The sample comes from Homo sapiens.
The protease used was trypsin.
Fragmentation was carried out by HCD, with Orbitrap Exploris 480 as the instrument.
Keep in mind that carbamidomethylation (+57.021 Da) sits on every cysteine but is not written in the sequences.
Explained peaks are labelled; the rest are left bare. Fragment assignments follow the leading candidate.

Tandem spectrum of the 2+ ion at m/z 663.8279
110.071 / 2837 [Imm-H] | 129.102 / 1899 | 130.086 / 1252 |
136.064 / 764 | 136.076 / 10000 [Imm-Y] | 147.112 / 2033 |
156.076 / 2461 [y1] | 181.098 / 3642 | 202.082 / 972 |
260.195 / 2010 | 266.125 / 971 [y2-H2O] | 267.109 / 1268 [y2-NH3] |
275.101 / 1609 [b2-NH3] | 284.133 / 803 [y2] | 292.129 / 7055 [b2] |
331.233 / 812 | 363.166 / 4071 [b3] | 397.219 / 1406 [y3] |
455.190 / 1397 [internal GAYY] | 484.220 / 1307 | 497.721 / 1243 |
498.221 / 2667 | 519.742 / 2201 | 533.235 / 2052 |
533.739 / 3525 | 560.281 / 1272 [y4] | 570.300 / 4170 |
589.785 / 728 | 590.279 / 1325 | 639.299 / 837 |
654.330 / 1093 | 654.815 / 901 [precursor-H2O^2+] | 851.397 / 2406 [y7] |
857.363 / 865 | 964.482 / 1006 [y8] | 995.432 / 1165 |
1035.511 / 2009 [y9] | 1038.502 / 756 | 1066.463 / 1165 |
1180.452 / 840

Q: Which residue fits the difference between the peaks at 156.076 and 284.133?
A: The match is glutamine (Q): gap 128.057, residue mass 128.059.

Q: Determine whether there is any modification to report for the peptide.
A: No modification to report.

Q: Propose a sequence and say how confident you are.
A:
1. YQAIGAYYIQH [very high]

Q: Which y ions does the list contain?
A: y1, y2, y3, y4, y7, y8 and y9.